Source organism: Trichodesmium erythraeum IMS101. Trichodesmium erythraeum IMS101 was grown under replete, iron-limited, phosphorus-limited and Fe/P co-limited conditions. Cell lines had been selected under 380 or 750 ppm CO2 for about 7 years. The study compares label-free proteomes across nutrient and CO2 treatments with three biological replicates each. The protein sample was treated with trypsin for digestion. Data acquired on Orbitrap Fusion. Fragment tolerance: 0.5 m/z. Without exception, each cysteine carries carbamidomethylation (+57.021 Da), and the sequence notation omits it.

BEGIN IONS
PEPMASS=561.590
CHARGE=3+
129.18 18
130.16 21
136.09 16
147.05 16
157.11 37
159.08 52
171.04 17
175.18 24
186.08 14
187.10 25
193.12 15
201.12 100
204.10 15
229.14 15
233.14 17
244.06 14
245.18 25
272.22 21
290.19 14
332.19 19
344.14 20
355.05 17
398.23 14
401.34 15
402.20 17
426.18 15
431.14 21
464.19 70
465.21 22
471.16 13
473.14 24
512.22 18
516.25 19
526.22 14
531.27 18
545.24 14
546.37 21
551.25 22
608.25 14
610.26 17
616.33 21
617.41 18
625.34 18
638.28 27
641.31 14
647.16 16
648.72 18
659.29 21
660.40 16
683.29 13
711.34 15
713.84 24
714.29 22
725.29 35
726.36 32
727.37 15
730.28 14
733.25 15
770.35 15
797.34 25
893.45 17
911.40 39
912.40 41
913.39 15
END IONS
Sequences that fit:
  DIDEWIGESSSPYGK [0.99]
Calculated mass: 1681.7471 Da; Share of listed intensity explained: 38%; Backbone bonds with an ion: 10 of 14; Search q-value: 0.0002; Protein match: thiosulfate sulfurtransferase (Tery_4532, Q10W62); Position in protein: 184-198; Measured neutral mass: 1681.748 Da
Peak identities:
y1 147.05
y2 204.10
y4 464.19
y5 551.25
y6 638.28
y7 725.29
y9 911.40
b2 229.14
b3 344.14
b4 473.14
b11++ 610.26
y2-H2O 186.08
y2-NH3 187.10
a2 201.12
imm. Y 136.09
imm. W 159.08
y4 13C 465.21